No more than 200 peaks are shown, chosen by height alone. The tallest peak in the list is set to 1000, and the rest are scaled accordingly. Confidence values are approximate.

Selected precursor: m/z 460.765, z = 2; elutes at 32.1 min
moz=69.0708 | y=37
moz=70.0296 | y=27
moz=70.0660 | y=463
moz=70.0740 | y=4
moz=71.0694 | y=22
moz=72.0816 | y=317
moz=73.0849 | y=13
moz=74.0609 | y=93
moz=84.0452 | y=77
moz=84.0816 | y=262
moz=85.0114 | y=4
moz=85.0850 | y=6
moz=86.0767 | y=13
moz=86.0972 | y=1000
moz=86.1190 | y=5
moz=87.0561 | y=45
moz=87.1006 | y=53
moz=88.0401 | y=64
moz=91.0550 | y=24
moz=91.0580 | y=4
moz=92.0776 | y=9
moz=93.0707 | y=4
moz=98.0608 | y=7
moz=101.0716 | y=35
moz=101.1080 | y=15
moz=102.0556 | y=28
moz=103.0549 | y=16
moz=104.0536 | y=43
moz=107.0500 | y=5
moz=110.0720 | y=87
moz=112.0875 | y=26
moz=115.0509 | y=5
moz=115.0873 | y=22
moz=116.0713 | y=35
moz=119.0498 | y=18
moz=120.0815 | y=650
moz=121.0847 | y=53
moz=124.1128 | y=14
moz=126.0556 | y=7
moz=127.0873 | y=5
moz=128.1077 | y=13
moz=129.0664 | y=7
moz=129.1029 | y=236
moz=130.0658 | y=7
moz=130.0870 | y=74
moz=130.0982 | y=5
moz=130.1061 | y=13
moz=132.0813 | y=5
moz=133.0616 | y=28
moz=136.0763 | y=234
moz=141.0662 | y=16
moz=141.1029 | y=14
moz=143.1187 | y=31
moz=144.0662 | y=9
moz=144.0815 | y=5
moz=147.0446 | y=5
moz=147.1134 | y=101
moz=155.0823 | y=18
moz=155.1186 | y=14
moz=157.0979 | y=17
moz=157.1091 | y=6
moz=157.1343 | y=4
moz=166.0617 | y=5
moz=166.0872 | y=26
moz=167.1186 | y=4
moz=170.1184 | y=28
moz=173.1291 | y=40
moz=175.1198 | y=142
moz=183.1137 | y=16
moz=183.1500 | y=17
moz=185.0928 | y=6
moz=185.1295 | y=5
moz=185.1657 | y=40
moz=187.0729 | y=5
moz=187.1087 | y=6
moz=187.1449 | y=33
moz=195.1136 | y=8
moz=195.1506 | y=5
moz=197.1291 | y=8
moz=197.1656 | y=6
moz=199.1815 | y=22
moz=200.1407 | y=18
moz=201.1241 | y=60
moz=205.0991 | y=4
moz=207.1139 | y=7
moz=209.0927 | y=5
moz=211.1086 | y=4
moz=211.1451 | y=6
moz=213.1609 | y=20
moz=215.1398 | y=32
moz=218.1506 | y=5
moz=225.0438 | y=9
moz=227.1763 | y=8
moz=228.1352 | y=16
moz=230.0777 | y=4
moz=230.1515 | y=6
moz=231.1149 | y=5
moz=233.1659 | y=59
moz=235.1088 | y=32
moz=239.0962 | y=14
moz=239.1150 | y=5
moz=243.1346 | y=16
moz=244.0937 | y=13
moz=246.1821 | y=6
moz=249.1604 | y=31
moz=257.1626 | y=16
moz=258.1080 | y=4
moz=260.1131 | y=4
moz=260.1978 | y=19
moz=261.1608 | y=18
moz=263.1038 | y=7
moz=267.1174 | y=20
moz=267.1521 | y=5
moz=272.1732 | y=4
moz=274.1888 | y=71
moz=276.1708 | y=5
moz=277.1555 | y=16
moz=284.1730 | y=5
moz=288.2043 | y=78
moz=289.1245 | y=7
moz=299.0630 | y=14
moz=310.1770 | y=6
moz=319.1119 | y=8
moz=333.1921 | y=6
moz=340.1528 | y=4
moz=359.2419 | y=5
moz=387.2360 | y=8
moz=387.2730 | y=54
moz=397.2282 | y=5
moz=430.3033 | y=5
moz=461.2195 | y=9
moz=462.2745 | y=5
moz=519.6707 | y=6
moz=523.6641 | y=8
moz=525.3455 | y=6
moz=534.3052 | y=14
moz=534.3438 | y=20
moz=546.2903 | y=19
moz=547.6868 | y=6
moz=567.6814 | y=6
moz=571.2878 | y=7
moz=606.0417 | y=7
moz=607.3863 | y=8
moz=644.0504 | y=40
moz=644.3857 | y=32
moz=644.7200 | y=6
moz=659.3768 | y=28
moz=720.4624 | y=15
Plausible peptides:
1. SLSVM(+15.99)LVR | 0.98
Matched intensity: 32%
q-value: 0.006
Measured neutral mass: 919.515 Da
Identified fragments: 175.12 -> y1, 274.19 -> y2, 387.27 -> y3, 534.31 -> y4, 201.12 -> b2, 157.11 -> y1-H2O, 257.16 -> y2-NH3, 183.11 -> b2-H2O, 173.13 -> a2, 72.08 -> V immonium, 86.10 -> L/I immonium, 104.05 -> M immonium, 112.09 -> R-NH3 immonium, 73.08 -> V immonium 13C, 87.10 -> L/I immonium 13C

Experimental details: The peptides result from digestion with trypsin. The data come from Q Exactive.